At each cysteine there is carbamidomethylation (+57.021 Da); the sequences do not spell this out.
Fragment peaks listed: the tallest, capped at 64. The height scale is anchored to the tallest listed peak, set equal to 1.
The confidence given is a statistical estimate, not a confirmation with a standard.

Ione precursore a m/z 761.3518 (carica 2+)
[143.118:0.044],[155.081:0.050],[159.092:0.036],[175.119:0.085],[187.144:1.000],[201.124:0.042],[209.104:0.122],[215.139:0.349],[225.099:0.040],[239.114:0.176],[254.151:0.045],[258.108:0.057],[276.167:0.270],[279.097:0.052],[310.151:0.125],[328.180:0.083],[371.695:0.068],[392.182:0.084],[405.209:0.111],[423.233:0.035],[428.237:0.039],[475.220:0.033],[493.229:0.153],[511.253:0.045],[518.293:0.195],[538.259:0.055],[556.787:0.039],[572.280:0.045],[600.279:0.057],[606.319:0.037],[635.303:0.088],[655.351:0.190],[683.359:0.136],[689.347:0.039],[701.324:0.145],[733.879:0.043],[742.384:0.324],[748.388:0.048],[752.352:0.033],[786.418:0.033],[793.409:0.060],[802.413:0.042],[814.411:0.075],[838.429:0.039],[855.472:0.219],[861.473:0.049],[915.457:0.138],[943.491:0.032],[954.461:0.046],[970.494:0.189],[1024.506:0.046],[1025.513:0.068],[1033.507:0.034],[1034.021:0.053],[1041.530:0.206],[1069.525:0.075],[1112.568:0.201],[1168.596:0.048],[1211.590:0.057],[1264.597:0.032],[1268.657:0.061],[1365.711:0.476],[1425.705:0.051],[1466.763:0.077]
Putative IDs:
1) QECGWLLPTMMR (90%)
Modifications: only the fixed ones
Molecular formula: C65H104N18O18S3
Theoretical neutral mass: 1520.6938 Da
Bonds covered: 5 of 11
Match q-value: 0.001
Residues the ladder does not order: Q1-E2, C3-W5, P8-M11
Fragment assignments: 175.119 -> y1+, 635.303 -> y5+, 748.388 -> y6+, 861.473 -> y7+, 1264.597 -> y10+, 258.108 -> b2+, 752.352 -> precursor-H2O++, 159.092 -> Imm-W

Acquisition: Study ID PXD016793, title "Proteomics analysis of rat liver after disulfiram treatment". Source organism: Rattus norvegicus. Recorded for this sample: strain: Sprague-Dawley; material: liver; treatment: none (standard diet alone); dose: 0 mg/kg body weight; medium: standard diet; time: 12 weeks. Digested with trypsin. The measurements used Q Exactive as the mass spectrometer and HCD for fragmentation.